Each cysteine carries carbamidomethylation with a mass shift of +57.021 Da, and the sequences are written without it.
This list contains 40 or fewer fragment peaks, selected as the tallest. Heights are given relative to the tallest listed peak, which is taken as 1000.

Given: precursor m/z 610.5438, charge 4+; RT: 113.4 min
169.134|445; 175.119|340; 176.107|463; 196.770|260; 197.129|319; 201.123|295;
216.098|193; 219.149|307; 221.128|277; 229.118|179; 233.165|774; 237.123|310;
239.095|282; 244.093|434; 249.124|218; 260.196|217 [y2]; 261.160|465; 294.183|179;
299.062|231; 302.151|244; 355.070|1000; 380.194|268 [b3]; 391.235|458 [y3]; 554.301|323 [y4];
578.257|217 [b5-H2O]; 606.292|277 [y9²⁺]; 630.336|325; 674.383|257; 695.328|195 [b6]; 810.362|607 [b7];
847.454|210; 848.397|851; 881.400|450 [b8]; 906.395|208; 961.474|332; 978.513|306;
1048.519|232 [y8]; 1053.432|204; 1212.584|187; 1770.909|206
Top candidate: ELHSEVDAVFTYEDHLYMIK (90%)
Modifications: none
Formula: C111H163N25O35S
Calculated monoisotopic mass: 2438.1464 Da
Backbone bonds with an ion: 9 of 19
Precursor neutral mass: 2438.146 Da
Stretches of unproven order: E1-H3, S4-V6, V9-T11, E13-L16, I19-K20

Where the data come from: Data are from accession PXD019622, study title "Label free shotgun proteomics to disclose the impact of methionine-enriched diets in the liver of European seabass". Organism of origin: Dicentrarchus labrax. Experimental condition: material: liver; time: 85 days of feeding. The peptides come from proteins digested with trypsin. The instrument was Q Exactive.